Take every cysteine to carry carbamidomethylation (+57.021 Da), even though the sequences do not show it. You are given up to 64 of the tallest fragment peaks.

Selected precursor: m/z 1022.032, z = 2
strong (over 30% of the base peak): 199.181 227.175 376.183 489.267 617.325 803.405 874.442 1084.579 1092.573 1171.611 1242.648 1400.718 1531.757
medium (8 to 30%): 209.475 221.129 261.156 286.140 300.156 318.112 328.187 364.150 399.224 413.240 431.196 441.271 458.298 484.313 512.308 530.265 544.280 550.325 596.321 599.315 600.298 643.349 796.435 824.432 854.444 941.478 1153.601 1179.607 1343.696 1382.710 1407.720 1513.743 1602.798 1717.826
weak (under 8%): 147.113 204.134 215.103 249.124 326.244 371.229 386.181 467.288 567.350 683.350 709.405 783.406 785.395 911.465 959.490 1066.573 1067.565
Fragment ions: 147.113 y1 | 199.181 a2 | 204.134 y2 | 215.103 internal-VD | 227.175 b2 | 261.156 y3 | 286.140 internal-VDA | 318.112 internal-DAM | 326.244 b3 | 328.187 internal-LVD | 376.183 y4 | 386.181 internal-AWQ | 399.224 internal-LVDA | 441.271 b4 | 484.313 a5 | 489.267 y5 | 512.308 b5 | 596.321 internal-PIAWQ | 600.298 y6-NH3 | 617.325 y6 | 643.349 b6 | 709.405 internal-PIAWQL | 783.406 b8-H2O | 803.405 y7 | 854.444 b9-H2O | 874.442 y8 | 941.478 b10-H2O | 959.490 b10 | 1084.579 y10 | 1153.601 y11-H2O | 1171.611 y11 | 1242.648 y12 | 1343.696 y13 | 1382.710 y14-H2O | 1400.718 y14 | 1513.743 y15-H2O | 1531.757 y15 | 1602.798 y16 | 1717.826 y17
ID: LLVDAMGTASPIAWQLN[Deamidated]GGK
Match probability: 0.99
Also possible: nothing close
Mods: deamidation on N17
Chemical formula: C91H147N23O28S
Calculated monoisotopic mass: 2042.0507 Da
From protein: Sll0147 protein (sll0147, P74454)
Protein's organism: Synechocystis sp.
Order not fixed by the main ion series: P11-I12

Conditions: The sample comes from Synechocystis sp. PCC 6803 substr. GT-I. Recorded for this sample: strain: PCC 6803 substrain GT-I; material: cells; medium: BG-11; setting: turbidostat photobioreactor, artificial day-night light regime, 7% CO2. Digestion enzyme: trypsin. MS2 spectra: HCD, acquired on Q Exactive HF.